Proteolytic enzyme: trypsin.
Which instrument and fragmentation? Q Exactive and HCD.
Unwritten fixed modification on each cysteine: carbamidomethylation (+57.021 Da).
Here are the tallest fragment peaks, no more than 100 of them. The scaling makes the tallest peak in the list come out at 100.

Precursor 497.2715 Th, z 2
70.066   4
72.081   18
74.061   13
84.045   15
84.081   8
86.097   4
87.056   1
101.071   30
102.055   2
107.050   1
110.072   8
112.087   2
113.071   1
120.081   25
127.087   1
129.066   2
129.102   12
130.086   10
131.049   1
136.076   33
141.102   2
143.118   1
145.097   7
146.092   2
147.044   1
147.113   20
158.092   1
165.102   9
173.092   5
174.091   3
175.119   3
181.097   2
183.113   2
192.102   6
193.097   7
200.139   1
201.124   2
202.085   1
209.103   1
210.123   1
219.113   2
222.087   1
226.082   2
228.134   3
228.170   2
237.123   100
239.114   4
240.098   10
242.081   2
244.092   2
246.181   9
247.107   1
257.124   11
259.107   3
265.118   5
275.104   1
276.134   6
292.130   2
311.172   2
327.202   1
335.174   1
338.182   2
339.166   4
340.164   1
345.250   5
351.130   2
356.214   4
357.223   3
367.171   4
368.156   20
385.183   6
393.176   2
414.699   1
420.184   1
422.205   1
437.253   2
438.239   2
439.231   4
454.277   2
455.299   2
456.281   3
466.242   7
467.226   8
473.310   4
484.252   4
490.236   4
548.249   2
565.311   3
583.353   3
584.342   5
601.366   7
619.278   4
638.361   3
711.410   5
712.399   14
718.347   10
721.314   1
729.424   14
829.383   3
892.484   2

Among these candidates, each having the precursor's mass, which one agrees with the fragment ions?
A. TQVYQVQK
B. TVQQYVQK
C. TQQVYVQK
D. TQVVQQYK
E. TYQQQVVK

Best fit: E
b and y ions that find a matching peak: 2 for A, 3 for B, 2 for C, 3 for D and 9 for E.

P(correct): 99%
Labelled peaks:
- 72.081: Imm-V
- 74.061: a1
- 84.045: Imm-Q-NH3
- 84.081: Imm-K-NH3
- 101.071: Imm-Q
- 129.102: y1-H2O
- 130.086: y1-NH3
- 136.076: Imm-Y
- 147.113: y1
- 200.139: int(QV-CO)
- 228.134: int(QV)
- 228.170: y2-H2O
- 237.123: a2
- 246.181: y2
- 247.107: b2-H2O
- 257.124: int(QQ)
- 265.118: b2
- 292.130: int(YQ)
- 327.202: int(QVV)
- 345.250: y3
- 385.183: int(QQQ)
- 393.176: b3
- 420.184: int(YQQ)
- 455.299: y4-H2O
- 456.281: y4-NH3
- 473.310: y4
- 484.252: int(QQQV)
- 548.249: int(YQQQ)
- 584.342: y5-NH3
- 601.366: y5
- 712.399: y6-NH3
- 729.424: y6
- 892.484: y7